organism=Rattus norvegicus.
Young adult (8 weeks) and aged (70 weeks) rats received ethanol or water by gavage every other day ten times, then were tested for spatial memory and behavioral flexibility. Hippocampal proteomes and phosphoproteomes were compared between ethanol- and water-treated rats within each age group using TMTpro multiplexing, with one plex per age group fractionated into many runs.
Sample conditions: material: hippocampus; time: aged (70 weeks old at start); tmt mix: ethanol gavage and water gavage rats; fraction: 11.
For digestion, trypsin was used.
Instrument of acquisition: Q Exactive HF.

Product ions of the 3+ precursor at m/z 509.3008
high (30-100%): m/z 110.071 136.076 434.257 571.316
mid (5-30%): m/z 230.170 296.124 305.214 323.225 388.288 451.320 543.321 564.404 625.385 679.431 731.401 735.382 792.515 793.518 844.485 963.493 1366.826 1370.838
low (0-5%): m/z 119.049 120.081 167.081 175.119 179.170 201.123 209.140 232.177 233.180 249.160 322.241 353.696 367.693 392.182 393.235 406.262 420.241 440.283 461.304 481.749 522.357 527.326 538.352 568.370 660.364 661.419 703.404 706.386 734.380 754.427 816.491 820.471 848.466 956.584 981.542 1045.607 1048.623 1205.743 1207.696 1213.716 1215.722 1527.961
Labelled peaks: y1 +K(+304.21) = 451.320 | y2 +L = 564.404 | y3 +D = 679.431 | y4 +I = 792.515 | b1 +(+304.21)-E = 434.257 | b2 +H = 571.316 | b3 +Y = 734.380 | b3²⁺ = 367.693 | b5²⁺ +ID = 481.749 | y3-H2O = 661.419 | a1 = 406.262 | a2 = 543.321 | a3 = 706.386 | internal YID = 392.182 | immonium H = 110.071 | immonium Y = 136.076 | intact tag = 305.214
Candidate peptides: {"(+304.21)-EHYIDLK(+304.21)": "99%"}
Formula: C58[13C]14H114N12[15N]4O19 | Calculated mass: 1524.8797 Da | Precursor mass error: +0.6 ppm | Intensity explained: 70% | Bonds covered: 6 of 6 | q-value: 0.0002 | Organism: Rattus norvegicus